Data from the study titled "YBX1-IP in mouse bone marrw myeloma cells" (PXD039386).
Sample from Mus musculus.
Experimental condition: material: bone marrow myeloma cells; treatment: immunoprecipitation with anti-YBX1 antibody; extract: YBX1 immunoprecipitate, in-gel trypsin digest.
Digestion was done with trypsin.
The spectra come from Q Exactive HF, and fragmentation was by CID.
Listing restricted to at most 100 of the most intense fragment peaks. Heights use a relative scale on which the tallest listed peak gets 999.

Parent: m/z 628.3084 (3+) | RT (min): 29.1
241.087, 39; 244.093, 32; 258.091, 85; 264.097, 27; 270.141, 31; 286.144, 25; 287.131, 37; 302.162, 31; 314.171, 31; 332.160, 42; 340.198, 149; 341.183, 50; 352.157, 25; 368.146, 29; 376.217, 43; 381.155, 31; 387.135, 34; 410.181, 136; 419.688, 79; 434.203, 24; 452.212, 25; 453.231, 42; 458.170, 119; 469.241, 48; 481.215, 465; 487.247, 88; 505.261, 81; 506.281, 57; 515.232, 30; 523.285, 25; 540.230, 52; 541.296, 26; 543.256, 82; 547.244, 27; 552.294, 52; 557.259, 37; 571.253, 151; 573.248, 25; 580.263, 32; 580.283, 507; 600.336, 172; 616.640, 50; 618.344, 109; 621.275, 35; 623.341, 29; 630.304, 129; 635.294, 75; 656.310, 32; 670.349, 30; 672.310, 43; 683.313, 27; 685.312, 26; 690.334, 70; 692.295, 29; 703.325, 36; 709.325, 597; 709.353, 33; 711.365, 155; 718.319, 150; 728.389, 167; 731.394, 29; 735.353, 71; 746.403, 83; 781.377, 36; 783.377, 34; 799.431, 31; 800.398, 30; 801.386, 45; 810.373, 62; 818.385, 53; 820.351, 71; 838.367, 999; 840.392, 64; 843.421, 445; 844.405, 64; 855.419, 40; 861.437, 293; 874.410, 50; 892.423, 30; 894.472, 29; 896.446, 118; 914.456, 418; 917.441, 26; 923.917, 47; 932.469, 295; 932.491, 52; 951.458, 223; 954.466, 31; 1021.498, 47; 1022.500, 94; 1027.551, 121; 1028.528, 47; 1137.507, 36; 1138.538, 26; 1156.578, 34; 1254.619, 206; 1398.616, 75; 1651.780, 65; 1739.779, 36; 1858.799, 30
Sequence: [Carbamidomethyl]-HSQAVEELADQLEQTK
ID confidence: 0.65
Lower-ranked matches: H[Carbamidomethyl]SQAVEELADQLEQTK - 0.10; anything else - 0.25
Fragment matches for the leading candidate: 244.093 -> internal DQ; 314.171 -> internal ELA; 376.217 -> y3; 410.181 -> b3; 419.688 -> b7^2; 481.215 -> b4; 487.247 -> y4-H2O; 505.261 -> y4; 523.285 -> y9^2; 580.283 -> b5; 600.336 -> y5-H2O; 618.344 -> y5; 692.295 -> b6-NH3; 709.325 -> b6; 728.389 -> y6-H2O; 746.403 -> y6; 810.373 -> a7; 818.385 -> b14^2; 820.351 -> b7-H2O; 838.367 -> b7; 843.421 -> y7-H2O; 844.405 -> y7-NH3; 861.437 -> y7; 914.456 -> y8-H2O; 932.469 -> y8; 951.458 -> b8; 1022.500 -> b9; 1027.551 -> y9-H2O; 1028.528 -> y9-NH3; 1137.507 -> b10; 1156.578 -> y10-H2O